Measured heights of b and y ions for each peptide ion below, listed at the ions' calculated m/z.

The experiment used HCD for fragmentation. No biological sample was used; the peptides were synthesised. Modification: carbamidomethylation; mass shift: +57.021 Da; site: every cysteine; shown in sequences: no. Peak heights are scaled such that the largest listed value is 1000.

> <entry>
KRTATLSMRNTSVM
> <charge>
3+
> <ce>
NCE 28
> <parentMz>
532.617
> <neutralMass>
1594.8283
| m/z | intensidade | atribuição |
| ---: | ---: | ---: |
| 150.0583 | 455 | y1 |
| 249.1267 | 81 | y2 |
| 336.2136 | 23 | b6++ |
| 630.8457 | 60 | b11++ |
| 674.3617 | 465 | b12++ |
| 707.3505 | 17 | y6 |
| 723.8959 | 1000 | b13++ |
| 925.4230 | 21 | y8 |

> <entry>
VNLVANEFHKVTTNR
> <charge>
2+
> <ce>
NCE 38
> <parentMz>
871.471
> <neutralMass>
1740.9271
| m/z | intensidade | atribuição |
| ---: | ---: | ---: |
| 175.1190 | 124 | y1 |
| 214.1186 | 1000 | b2 |
| 289.1619 | 31 | y2 |
| 327.2027 | 455 | b3 |
| 390.2096 | 35 | y3 |
| 426.2711 | 29 | b4 |
| 428.2434 | 48 | y7++ |
| 491.2572 | 194 | y4 |
| 590.3256 | 189 | y5 |
| 623.3204 | 35 | y10++ |
| 658.8389 | 91 | y11++ |
| 708.3731 | 35 | y12++ |
| 718.4206 | 243 | y6 |
| 764.9152 | 43 | y13++ |
| 855.4796 | 238 | y7 |
| 1002.5479 | 221 | y8 |
| 1131.5906 | 116 | y9 |
| 1152.6160 | 34 | b10 |
| 1245.6334 | 229 | y10 |
| 1316.6705 | 489 | y11 |
| 1415.7390 | 149 | y12 |
| 1528.8230 | 36 | y13 |

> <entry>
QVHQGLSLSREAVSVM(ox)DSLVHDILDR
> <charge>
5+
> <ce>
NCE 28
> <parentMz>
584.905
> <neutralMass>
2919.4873
| m/z | intensidade | atribuição |
| ---: | ---: | ---: |
| 175.1190 | 92 | y1 |
| 228.1343 | 39 | b2 |
| 384.7036 | 110 | y6++ |
| 403.2299 | 44 | y3 |
| 434.2378 | 32 | y7++ |
| 436.2336 | 42 | b12+++ |
| 443.8871 | 104 | y11+++ |
| 476.9099 | 110 | y12+++ |
| 490.7798 | 51 | y8++ |
| 498.2671 | 116 | b14+++ |
| 505.9206 | 40 | y13+++ |
| 516.3140 | 67 | y4 |
| 534.2958 | 271 | y9++ |
| 550.2732 | 56 | b5 |
| 580.3017 | 54 | b16+++ |
| 591.8093 | 495 | y10++ |
| 631.3409 | 144 | y5 |
| 653.8467 | 259 | b12++ |
| 665.3270 | 1000 | y11++ |
| 686.6810 | 152 | y18+++ |
| 703.3810 | 283 | b13++ |
| 714.8612 | 100 | y12++ |
| 724.3757 | 162 | y19+++ |
| 746.8970 | 390 | b14++ |
| 750.3893 | 85 | b7 |
| 753.3864 | 306 | y20+++ |
| 758.3772 | 125 | y13++ |
| 768.3999 | 161 | y6 |
| 867.4683 | 83 | y7 |

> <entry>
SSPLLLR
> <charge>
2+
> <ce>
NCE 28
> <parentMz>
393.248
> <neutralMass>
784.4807
| m/z | intensidade | atribuição |
| ---: | ---: | ---: |
| 175.0713 | 124 | b2 |
| 175.1190 | 39 | y1 |
| 257.6892 | 3 | y4++ |
| 272.1241 | 3 | b3 |
| 288.2030 | 45 | y2 |
| 306.2156 | 1000 | y5++ |
| 349.7316 | 22 | y6++ |
| 385.2082 | 4 | b4 |
| 401.2871 | 292 | y3 |
| 514.3712 | 253 | y4 |
| 611.4239 | 511 | y5 |
| 698.4559 | 6 | y6 |

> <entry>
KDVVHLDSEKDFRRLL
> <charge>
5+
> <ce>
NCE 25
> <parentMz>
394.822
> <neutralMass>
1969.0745
| m/z | intensidade | atribuição |
| ---: | ---: | ---: |
| 132.1019 | 78 | y1 |
| 244.1292 | 13 | b2 |
| 290.1661 | 24 | b5++ |
| 343.1976 | 31 | b3 |
| 346.7081 | 11 | b6++ |
| 352.7319 | 1000 | y5++ |
| 388.5559 | 113 | y9+++ |
| 404.2216 | 37 | b7++ |
| 410.2454 | 81 | y6++ |
| 422.8823 | 244 | b11+++ |
| 426.8982 | 29 | y10+++ |
| 442.2660 | 37 | b4 |
| 447.7376 | 15 | b8++ |
| 464.5929 | 85 | y11+++ |
| 474.2929 | 76 | y7++ |
| 510.2792 | 174 | y12+++ |
| 543.3020 | 180 | y13+++ |
| 582.3302 | 40 | y9++ |
| 639.8437 | 65 | y10++ |
| 696.3857 | 32 | y11++ |

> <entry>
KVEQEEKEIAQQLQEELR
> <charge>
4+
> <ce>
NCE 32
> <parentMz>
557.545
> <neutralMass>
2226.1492
| m/z | intensidade | atribuição |
| ---: | ---: | ---: |
| 175.1190 | 133 | y1 |
| 228.1707 | 40 | b2 |
| 288.2030 | 205 | y2 |
| 307.6609 | 7 | b5++ |
| 337.6770 | 30 | y5++ |
| 357.2133 | 67 | b3 |
| 394.2191 | 23 | y6++ |
| 395.5434 | 20 | b10+++ |
| 417.2456 | 160 | y3 |
| 436.2296 | 7 | b7++ |
| 438.2296 | 21 | b11+++ |
| 480.9158 | 10 | b12+++ |
| 485.2718 | 46 | b4 |
| 500.7509 | 105 | b8++ |
| 518.6105 | 12 | b13+++ |
| 522.2776 | 12 | y8++ |
| 546.2882 | 581 | y4 |
| 557.2930 | 428 | b9++ |
| 557.7962 | 269 | y9++ |
| 561.2967 | 6 | b14+++ |
| 592.8115 | 393 | b10++ |
| 614.3144 | 64 | b5 |
| 647.3251 | 11 | b16+++ |
| 656.8408 | 236 | b11++ |
| 674.3468 | 1000 | y5 |
| 700.3587 | 16 | y17+++ |
| 720.8701 | 182 | b12++ |
| 743.3570 | 109 | b6 |
| 777.4121 | 25 | b13++ |
| 787.4308 | 296 | y6 |
| 871.4520 | 23 | b7 |
| 915.4894 | 58 | y7 |
| 1000.4946 | 36 | b8 |
| 1000.5002 | 36 | y16++ |
| 1113.5786 | 34 | b9 |
| 1114.5851 | 21 | y9 |
| 1184.6157 | 20 | b10 |
| 1312.6743 | 7 | b11 |

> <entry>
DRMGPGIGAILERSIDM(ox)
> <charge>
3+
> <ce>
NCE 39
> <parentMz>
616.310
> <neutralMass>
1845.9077
| m/z | intensidade | atribuição |
| ---: | ---: | ---: |
| 166.0532 | 386 | y1 |
| 272.1353 | 56 | b2 |
| 281.0802 | 443 | y2 |
| 307.6394 | 41 | b6++ |
| 364.1814 | 45 | b7++ |
| 392.6922 | 178 | b8++ |
| 428.2107 | 60 | b9++ |
| 460.1973 | 87 | b4 |
| 614.2715 | 780 | b6 |
| 637.2974 | 200 | y5 |
| 683.8666 | 182 | b13++ |
| 727.3826 | 300 | b14++ |
| 766.3400 | 553 | y6 |
| 783.9247 | 96 | b15++ |
| 784.3770 | 787 | b8 |
| 788.3971 | 44 | y15++ |
| 841.4382 | 228 | b16++ |
| 855.4141 | 1000 | b9 |
| 879.4241 | 797 | y7 |
| 968.4982 | 220 | b10 |
| 992.5081 | 161 | y8 |
| 1063.5452 | 42 | y9 |
| 1081.5823 | 33 | b11 |
| 1120.5667 | 44 | y10 |

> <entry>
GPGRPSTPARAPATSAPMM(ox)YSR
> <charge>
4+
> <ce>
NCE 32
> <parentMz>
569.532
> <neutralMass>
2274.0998
| m/z | intensidade | atribuição |
| ---: | ---: | ---: |
| 155.0815 | 58 | b2 |
| 175.1190 | 56 | y1 |
| 212.1030 | 20 | b3 |
| 262.1510 | 36 | y2 |
| 327.1719 | 130 | b7++ |
| 368.2041 | 65 | b4 |
| 400.6751 | 1000 | y6++ |
| 425.2143 | 141 | y3 |
| 436.1937 | 61 | y7++ |
| 524.7859 | 37 | b11++ |
| 572.2497 | 275 | y4 |
| 608.8309 | 175 | b13++ |
| 653.3365 | 95 | b7 |
| 659.3547 | 153 | b14++ |
| 702.8707 | 589 | b15++ |
| 707.6824 | 104 | y20+++ |
| 738.3893 | 999 | b16++ |
| 800.3430 | 583 | y6 |
| 811.8925 | 191 | y15++ |
| 852.4359 | 52 | b18++ |

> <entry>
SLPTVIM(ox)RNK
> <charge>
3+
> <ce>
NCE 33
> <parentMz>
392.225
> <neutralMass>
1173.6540
| m/z | intensidade | atribuição |
| ---: | ---: | ---: |
| 147.1128 | 352 | y1 |
| 201.1234 | 824 | b2 |
| 261.1557 | 67 | y2 |
| 298.1761 | 292 | b3 |
| 339.1918 | 259 | y5++ |
| 388.7260 | 274 | y6++ |
| 417.2568 | 195 | y3 |
| 439.2498 | 531 | y7++ |
| 487.7762 | 617 | y8++ |
| 564.2922 | 439 | y4 |
| 677.3763 | 1000 | y5 |
| 776.4447 | 671 | y6 |
| 877.4924 | 553 | y7 |

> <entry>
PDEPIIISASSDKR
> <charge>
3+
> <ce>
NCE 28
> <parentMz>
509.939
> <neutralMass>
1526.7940
| m/z | intensidade | atribuição |
| ---: | ---: | ---: |
| 152.1106 | 76 | y2++ |
| 175.1190 | 76 | y1 |
| 213.0870 | 266 | b2 |
| 253.1401 | 18 | y4++ |
| 296.6561 | 95 | y5++ |
| 303.2139 | 399 | y2 |
| 332.1747 | 93 | y6++ |
| 342.1296 | 430 | b3 |
| 375.6907 | 352 | y7++ |
| 418.2408 | 33 | y3 |
| 432.2327 | 275 | y8++ |
| 439.1823 | 80 | b4 |
| 488.7747 | 110 | y9++ |
| 505.2729 | 159 | y4 |
| 545.3168 | 17 | y10++ |
| 552.2664 | 611 | b5 |
| 592.3049 | 449 | y5 |
| 593.8431 | 539 | y11++ |
| 658.3644 | 253 | y12++ |
| 663.3420 | 396 | y6 |
| 665.3505 | 909 | b6 |
| 715.8779 | 415 | y13++ |
| 750.3741 | 1000 | y7 |
| 778.4345 | 129 | b7 |
| 863.4581 | 325 | y8 |
| 865.4666 | 39 | b8 |
| 976.5422 | 70 | y9 |
| 1089.6262 | 19 | y10 |
| 1225.5947 | 24 | b12 |

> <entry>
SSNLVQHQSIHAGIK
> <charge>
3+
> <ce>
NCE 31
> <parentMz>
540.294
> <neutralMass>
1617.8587
| m/z | intensidade | atribuição |
| ---: | ---: | ---: |
| 147.1128 | 88 | y1 |
| 175.0713 | 247 | b2 |
| 260.1969 | 22 | y2 |
| 263.1608 | 34 | y5++ |
| 289.1143 | 167 | b3 |
| 317.2183 | 88 | y3 |
| 388.2554 | 169 | y4 |
| 402.1983 | 88 | b4 |
| 427.2481 | 23 | y8++ |
| 495.7776 | 371 | y9++ |
| 525.3143 | 157 | y5 |
| 559.8069 | 191 | y10++ |
| 609.3411 | 891 | y11++ |
| 638.3984 | 37 | y6 |
| 665.8831 | 559 | y12++ |
| 680.3419 | 32 | b13++ |
| 722.9046 | 1000 | y13++ |
| 725.4304 | 200 | y7 |
| 766.4206 | 302 | y14++ |
| 853.4890 | 198 | y8 |
| 990.5479 | 230 | y9 |
| 1118.6066 | 38 | y10 |

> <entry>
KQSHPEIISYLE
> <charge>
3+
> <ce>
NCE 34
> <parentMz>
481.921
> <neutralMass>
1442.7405
| m/z | intensidade | atribuição |
| ---: | ---: | ---: |
| 148.0604 | 1000 | y1 |
| 241.1295 | 2 | b4++ |
| 257.1608 | 6 | b2 |
| 261.1445 | 144 | y2 |
| 289.6559 | 1 | b5++ |
| 344.1928 | 6 | b3 |
| 354.1772 | 236 | b6++ |
| 410.7192 | 283 | b7++ |
| 467.2613 | 135 | b8++ |
| 481.2518 | 149 | b4 |
| 510.7773 | 190 | b9++ |
| 578.3045 | 35 | b5 |
| 592.3090 | 36 | b10++ |
| 648.8510 | 3 | b11++ |
| 707.3471 | 52 | b6 |
| 820.4312 | 58 | b7 |
| 933.5153 | 23 | b8 |
| 1020.5472 | 58 | b9 |
| 1183.6106 | 30 | b10 |

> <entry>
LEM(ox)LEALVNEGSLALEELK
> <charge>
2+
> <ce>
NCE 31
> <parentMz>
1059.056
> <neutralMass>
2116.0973
| m/z | intensidade | atribuição |
| ---: | ---: | ---: |
| 147.1128 | 98 | y1 |
| 243.1339 | 156 | b2 |
| 260.1969 | 158 | y2 |
| 389.2395 | 105 | y3 |
| 390.1693 | 966 | b3 |
| 503.2534 | 215 | b4 |
| 518.2820 | 256 | y4 |
| 631.3661 | 255 | y5 |
| 632.2960 | 230 | b5 |
| 702.4033 | 274 | y6 |
| 703.3331 | 463 | b6 |
| 815.4873 | 108 | y7 |
| 816.4172 | 271 | b7 |
| 902.5193 | 92 | y8 |
| 915.4856 | 145 | b8 |
| 959.5408 | 375 | y9 |
| 1088.5834 | 215 | y10 |
| 1158.5710 | 50 | b10 |
| 1202.6263 | 1000 | y11 |
| 1301.6947 | 636 | y12 |
| 1414.7788 | 405 | y13 |
| 1485.8159 | 455 | y14 |
| 1614.8585 | 166 | y15 |
| 1727.9425 | 72 | y16 |